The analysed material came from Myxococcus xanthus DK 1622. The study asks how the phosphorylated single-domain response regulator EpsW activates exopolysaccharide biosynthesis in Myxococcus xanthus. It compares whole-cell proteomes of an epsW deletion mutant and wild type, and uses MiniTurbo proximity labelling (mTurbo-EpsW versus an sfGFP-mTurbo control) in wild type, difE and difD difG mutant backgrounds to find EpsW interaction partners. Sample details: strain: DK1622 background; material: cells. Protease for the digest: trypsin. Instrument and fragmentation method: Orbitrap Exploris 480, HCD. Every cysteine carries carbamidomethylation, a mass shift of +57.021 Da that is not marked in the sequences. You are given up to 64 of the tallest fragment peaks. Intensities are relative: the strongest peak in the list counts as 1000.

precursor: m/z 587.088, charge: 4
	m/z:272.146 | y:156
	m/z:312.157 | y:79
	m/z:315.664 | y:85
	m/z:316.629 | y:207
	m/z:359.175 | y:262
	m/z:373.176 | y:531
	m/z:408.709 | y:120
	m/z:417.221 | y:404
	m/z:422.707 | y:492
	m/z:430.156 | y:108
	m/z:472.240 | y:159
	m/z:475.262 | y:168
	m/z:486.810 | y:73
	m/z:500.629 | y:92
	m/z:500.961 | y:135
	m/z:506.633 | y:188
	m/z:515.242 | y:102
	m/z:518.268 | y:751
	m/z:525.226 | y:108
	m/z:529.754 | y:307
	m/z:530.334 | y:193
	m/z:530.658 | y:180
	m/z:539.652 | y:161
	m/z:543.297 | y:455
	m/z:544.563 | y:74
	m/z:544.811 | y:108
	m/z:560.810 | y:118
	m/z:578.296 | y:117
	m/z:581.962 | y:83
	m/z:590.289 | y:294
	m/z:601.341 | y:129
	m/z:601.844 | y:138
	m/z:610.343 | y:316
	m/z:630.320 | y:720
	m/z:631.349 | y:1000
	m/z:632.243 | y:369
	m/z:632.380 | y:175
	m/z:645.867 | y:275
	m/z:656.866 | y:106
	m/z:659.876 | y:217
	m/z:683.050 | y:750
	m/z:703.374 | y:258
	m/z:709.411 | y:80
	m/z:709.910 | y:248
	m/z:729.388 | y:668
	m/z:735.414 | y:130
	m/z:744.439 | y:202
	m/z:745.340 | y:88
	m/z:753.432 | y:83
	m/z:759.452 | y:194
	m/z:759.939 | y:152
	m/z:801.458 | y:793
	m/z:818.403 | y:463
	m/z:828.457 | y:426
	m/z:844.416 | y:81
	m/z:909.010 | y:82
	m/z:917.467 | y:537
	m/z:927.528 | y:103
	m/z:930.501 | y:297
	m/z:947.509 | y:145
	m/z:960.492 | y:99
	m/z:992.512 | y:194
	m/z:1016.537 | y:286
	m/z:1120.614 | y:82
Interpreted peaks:
| m/z | ion |
|---|---|
| 683.050 | y20^3 |
| 630.320 | y6 |
| 729.388 | y7 |
| 543.297 | y5 |
| 828.457 | y8 |
| 645.867 | b13^2 |
| 709.910 | b14^2 |
| 759.452 | b15^2 |
| 506.633 | b15^3 |
| 539.652 | b16^3 |
| 272.146 | y5^2 |
| 544.811 | y21^4 isotope |
| 656.866 | y13^2 |
| 927.528 | y9 |
| 315.664 | y6^2 |
| 312.157 | int. PVD |
| 544.563 | y21^4 |
Candidates, best first:
  GLKPGLRPVDAGEKVVVSPVDGR - 90%
Modifications: none
Elemental formula: C103H177N31O31
Calculated monoisotopic mass: 2344.3227 Da
Share of listed intensity explained: 30%
Bonds covered: 9 of 22
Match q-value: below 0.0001
Protein match: Phosphatidylserine decarboxylase proenzyme (psd, Q1D614)
Location: 70-92
Order not fixed by the main ion series: G1-L2, P4-D10, A11-E13, P19-R23
Probable co-eluting peptide: DQHNHIVVDLDNVSR/3 at m/z 587.63, with y4 475.262, y5 590.289, y6 703.374, b6 745.340, y7 818.403, y8 917.467, y9 1016.537